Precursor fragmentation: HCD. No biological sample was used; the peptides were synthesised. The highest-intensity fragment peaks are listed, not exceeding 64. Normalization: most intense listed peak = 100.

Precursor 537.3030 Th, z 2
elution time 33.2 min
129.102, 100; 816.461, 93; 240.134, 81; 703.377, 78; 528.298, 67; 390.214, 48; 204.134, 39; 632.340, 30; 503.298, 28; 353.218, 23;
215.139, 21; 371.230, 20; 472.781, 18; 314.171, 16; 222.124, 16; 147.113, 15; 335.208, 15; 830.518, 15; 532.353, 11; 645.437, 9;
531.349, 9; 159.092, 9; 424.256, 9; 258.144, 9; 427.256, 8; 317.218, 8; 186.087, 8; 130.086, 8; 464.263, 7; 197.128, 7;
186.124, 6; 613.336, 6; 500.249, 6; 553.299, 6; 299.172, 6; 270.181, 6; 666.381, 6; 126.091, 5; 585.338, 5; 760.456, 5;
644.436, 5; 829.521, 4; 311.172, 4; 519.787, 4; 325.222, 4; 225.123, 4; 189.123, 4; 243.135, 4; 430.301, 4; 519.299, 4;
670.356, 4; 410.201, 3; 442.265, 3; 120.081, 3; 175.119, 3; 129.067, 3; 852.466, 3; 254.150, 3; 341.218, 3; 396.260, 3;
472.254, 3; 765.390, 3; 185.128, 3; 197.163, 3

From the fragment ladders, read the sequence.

For precursor m/z 537.3030 and charge 2+: neutral mass 1072.591 Da.

y-ion series, C-terminus onward, starting at 19.018 (water plus a proton):
y1 147.113: +128.095 = K
y2 204.134: +57.021 = G
y3 390.214: +186.080 = W
y4 503.298: +113.084 = L/I
y5 632.340: +129.042 = E
y6 703.377: +71.037 = A
y7 816.461: +113.084 = L/I
Difference between MH+ and the last y ion: 257.14 = a gap that may be E + K, or R + T (this step gives no order)

Series: b; read from: N-terminus; start: a proton (1.007):
b2 258.144: +257.137 = a gap that may be E + K, or R + T (this step gives no order)
b3 371.230: +113.086 = L/I
b4 442.265: +71.035 = A

That gives <gap 257.137>LAELWGK; these steps do not settle the rest. L is written for L/I.

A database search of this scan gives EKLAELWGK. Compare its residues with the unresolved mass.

EK accounts for the 257.137 gap (calc. 257.138).
Peptide mass: 1072.592 Da (calculated).

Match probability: 99%
Identified fragments:
129.102  y1-H2O
130.086  y1-NH3
147.113  y1
159.092  Imm-W
185.128  int(LA)
186.124  y2-H2O
204.134  y2
215.139  int(EL-CO)
225.123  int(EL-H2O)
240.134  b2-H2O
243.135  int(EL)
258.144  b2
314.171  int(LAE)
353.218  b3-H2O
371.230  b3
390.214  y3
424.256  b4-H2O
427.256  int(LAEL)
442.265  b4
472.781  y8²⁺
500.249  int(AELW)
503.298  y4
528.298  prec-H2O²⁺
553.299  b5-H2O
632.340  y5
666.381  b6-H2O
703.377  y6
816.461  y7
852.466  b7-H2O